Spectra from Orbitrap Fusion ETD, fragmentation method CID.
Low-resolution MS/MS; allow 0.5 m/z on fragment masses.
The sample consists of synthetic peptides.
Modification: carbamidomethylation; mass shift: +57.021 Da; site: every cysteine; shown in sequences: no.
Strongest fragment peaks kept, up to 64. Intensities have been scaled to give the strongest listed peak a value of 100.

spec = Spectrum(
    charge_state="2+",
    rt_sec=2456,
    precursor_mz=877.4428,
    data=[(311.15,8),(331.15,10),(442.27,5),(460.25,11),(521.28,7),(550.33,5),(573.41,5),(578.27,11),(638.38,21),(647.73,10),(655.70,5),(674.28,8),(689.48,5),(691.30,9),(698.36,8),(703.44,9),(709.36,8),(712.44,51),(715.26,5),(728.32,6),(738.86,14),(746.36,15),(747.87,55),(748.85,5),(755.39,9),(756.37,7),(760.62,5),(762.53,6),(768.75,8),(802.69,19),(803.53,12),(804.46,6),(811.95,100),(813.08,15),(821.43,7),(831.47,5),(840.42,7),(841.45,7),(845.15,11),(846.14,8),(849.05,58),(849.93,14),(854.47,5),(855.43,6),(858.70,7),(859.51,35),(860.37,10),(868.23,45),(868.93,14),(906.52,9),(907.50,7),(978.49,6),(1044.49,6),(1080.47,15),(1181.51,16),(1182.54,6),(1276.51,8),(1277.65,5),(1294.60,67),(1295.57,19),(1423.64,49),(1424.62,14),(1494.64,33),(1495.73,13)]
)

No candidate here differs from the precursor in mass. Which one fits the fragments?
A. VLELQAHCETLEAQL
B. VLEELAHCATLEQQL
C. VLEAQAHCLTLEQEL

A, peptide VLELQAHCETLEAQL. Matches among the b and y ions: 15 for A, 6 for B and 3 for C.

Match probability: 0.99
Fragment ions: 331.15: y3 | 442.27: y4-H2O | 460.25: y4 | 573.41: y5 | 647.73: b11(2+) | 674.28: y6 | 712.44: b12(2+) | 747.87: b13(2+) | 811.95: b14(2+) | 868.23: precursor-H2O(2+) | 1080.47: b9 | 1181.51: b10 | 1182.54: b10 13C | 1276.51: b11-H2O | 1294.60: b11 | 1295.57: b11 13C | 1423.64: b12 | 1424.62: b12 13C | 1494.64: b13 | 1495.73: b13 13C